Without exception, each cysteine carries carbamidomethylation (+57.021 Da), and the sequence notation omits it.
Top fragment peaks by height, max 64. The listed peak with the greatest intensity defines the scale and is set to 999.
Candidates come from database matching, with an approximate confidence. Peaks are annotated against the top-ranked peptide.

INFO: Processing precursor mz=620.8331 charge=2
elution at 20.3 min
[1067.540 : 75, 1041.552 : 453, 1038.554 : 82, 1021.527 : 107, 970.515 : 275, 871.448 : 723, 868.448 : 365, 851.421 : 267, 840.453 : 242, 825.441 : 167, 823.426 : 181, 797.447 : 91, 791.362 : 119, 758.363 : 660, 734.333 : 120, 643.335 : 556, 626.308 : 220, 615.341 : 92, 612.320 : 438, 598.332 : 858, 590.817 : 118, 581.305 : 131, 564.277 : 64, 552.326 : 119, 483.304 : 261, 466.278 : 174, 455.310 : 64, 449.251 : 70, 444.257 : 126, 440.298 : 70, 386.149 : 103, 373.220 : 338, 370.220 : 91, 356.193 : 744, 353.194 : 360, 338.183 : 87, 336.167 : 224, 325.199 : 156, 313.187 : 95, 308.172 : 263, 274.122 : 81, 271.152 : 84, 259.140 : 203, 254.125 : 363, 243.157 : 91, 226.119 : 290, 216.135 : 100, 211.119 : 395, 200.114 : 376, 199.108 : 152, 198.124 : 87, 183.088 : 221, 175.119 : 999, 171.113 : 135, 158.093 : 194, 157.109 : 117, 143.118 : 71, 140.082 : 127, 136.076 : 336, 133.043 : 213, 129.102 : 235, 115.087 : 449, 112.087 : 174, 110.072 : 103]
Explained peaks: 112.087 is Imm-R-NH3 | 133.043 is Imm-C(cam) | 143.118 is AV-CO internal | 157.109 is y1-H2O | 158.093 is y1-NH3 | 171.113 is AV internal | 175.119 is y1 | 198.124 is PQ-CO internal | 199.108 is PT internal | 200.114 is b1 | 226.119 is PQ internal | 243.157 is a2 | 254.125 is b2-NH3 | 259.140 is y2-NH3 | 271.152 is b2 | 274.122 is LC internal | 353.194 is b3-NH3 | 356.193 is y3-NH3 | 370.220 is b3 | 373.220 is y3 | 386.149 is CPQ internal | 455.310 is a4 | 466.278 is b4-NH3 | 483.304 is b4 | 581.305 is y5-NH3 | 598.332 is y5 | 612.320 is p-NH3^2 | 615.341 is a5 | 626.308 is b5-NH3 | 643.335 is b5 | 758.363 is y6 | 840.453 is a7 | 851.421 is b7-NH3 | 868.448 is b7 | 871.448 is y7 | 970.515 is y8 | 1041.552 is y9
Interpretation: (+43.01)-RAVLCPQPTR
Certainty: 99%
PTMs: carbamylation on the N-terminus | Formula: C51H89N19O15S | Precursor mass error: +0.8 ppm | Matched intensity: 72% | Order not fixed by the main ion series: P6-Q7, P8-T9

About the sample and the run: Source species: Homo sapiens. Sample conditions: clinical group: histologically normal; time: adult; material: monocytes; extract: basic reversed-phase peptide fractionation; method: basic reversed-phase fractionation, LTQ Orbitrap Velos; fraction: 15. These are HCD spectra.